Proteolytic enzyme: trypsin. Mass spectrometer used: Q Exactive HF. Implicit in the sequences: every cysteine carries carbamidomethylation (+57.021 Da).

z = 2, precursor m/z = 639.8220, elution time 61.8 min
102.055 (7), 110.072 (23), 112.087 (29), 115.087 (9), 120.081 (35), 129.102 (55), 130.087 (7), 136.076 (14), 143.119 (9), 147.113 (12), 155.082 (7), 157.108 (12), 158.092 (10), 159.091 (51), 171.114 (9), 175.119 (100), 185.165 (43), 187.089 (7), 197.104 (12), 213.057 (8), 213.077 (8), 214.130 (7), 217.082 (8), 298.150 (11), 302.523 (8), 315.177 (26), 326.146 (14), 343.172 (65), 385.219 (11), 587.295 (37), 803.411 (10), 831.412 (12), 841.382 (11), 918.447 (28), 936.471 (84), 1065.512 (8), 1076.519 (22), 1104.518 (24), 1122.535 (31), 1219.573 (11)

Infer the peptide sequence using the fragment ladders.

Converting the precursor at m/z 639.8220 (2+) to neutral mass gives 1277.629 Da.

y-ion ladder, read starting at the C-terminus, from H2O plus a proton (19.018):
y1 175.119: +156.101 = R
y ion 936.471: +761.352 = unidentified residues
y ion 1065.512: +129.041 = E
y ion 1122.535: +57.023 = G
How far from the last y ion to MH+? 156.10 = R

The b series is read from the N-terminus and starts from a proton (1.007):
b2 214.130: +213.123 = maybe G + R, or N + V; order not shown
b3 343.172: +129.042 = E
b5 587.295: +244.123 = maybe F + P, or L/I + M; order not shown
b7 831.412: +244.117 = maybe F + P, or L/I + M; order not shown
b8 918.447: +87.035 = S
b9 1104.518: +186.071 = W
Difference between MH+ less water and the last b ion: 156.11 = R

Partial sequence: RGE{244.123}{244.117}SWR.

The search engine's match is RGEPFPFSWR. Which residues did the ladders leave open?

244.123 = PF (calculated 244.121)
244.117 = PF (calculated 244.121)
Peptide mass: 1277.631 Da (calculated).

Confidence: 0.99
Fragment assignments: 102.055 (imm(E)), 112.087 (imm(R-NH3)), 120.081 (imm(F)), 157.108 (y(1)-H2O), 158.092 (y(1)-NH3), 159.091 (imm(W)), 175.119 (y(1)), 197.104 (b(2)-NH3), 214.130 (b(2)), 315.177 (a(3)), 326.146 (b(3)-NH3), 343.172 (b(3)), 587.295 (b(5)), 831.412 (b(7)), 918.447 (b(8)), 936.471 (y(7)), 1065.512 (y(8)), 1104.518 (b(9)), 1122.535 (y(9))